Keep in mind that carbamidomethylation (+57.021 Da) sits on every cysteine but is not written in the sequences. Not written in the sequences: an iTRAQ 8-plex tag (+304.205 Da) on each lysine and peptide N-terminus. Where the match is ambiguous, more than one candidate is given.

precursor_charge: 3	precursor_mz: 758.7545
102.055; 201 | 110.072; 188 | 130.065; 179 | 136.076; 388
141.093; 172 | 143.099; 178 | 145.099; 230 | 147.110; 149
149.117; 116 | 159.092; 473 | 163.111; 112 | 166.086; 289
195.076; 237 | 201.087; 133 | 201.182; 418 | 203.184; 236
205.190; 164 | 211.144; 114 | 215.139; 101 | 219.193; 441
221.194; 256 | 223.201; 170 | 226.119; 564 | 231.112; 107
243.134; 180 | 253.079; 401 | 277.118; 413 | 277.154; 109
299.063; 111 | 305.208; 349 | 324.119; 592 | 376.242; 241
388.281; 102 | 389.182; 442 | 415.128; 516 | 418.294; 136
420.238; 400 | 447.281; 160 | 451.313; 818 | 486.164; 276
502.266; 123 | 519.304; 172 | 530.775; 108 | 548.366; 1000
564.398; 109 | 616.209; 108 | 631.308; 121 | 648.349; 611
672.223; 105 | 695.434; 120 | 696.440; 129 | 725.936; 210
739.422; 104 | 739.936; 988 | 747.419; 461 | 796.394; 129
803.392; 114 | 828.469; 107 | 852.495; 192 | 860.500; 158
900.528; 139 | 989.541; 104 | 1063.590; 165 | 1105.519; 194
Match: DVEVLEGKPQYLEF
Assignment confidence: 99%
Modifications: only the fixed ones; Molecular formula: C91[13C]14H164N22[15N]2O31; Calculated mass: 2273.2405 Da; Share of listed intensity explained: 31%; Backbone bonds with an ion: 9 of 13; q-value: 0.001; Protein match: Ankyrin-2-like (C7M84_009642, A0A423T6A9); Residues: 1405-1418; Protein's organism: Penaeus vannamei; Observed mass: 2273.242 Da; Specificity: one end was not made by the enzyme; Order not fixed by the main ion series: G7-K8, P9-Q10, Y11-E13
Fragment ions: 166.086: y1 | 796.394: y6 | 420.238: b1 | 519.304: b2 | 648.349: b3 | 747.419: b4 | 860.500: b5 | 989.541: b6 | 739.936: b8++ | 852.495: b10++ | 277.118: y2-H2O | 389.182: internal PQY | 502.266: internal PQYL | 631.308: internal PQYLE | 102.055: Imm-E | 136.076: Imm-Y

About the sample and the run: The biological source of the sample is Penaeus vannamei. Recorded for this sample: material: hepatopancreas; treatment: white spot syndrome virus infection; time: 12 h post infection. The protease here was trypsin. The instrument was Q Exactive HF.